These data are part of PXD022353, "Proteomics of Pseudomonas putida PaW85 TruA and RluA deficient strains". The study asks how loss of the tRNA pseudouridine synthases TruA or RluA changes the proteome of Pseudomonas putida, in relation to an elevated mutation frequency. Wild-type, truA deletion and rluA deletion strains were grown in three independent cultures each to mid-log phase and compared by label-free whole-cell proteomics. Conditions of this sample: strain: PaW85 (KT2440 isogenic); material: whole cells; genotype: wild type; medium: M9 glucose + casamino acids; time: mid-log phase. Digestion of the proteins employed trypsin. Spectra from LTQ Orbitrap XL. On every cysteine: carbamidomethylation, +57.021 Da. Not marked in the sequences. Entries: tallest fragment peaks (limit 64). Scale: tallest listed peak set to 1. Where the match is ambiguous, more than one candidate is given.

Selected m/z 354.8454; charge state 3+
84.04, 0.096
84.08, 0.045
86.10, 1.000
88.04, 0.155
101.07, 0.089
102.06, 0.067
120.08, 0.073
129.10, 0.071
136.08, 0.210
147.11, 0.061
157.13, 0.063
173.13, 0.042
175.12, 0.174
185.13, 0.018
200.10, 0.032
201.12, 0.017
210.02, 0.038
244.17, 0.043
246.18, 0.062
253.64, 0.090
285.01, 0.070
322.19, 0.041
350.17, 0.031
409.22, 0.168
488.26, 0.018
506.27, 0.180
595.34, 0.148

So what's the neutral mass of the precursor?
1061.514 Da [(m/z − 1.00728) × 3].

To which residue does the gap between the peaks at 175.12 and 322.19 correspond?
Measured gap 147.07 versus residue mass 147.07: a match to phenylalanine (F).

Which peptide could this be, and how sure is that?
LAQEDPSFR
Probability correct: 99%

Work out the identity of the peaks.
84.04 imm E-H2O, 86.10 imm L/I, 88.04 imm D, 101.07 imm Q, 102.06 imm E, 120.08 imm F, 157.13 a_2, 175.12 y_1, 185.13 b_2, 200.10 AQ internal, 253.64 y_4++, 322.19 y_2, 409.22 y_3, 488.26 y_4-H2O, 506.27 y_4

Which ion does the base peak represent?
The peak at m/z 86.10 belongs to imm L/I, i.e. the immonium ion of leucine or isoleucine.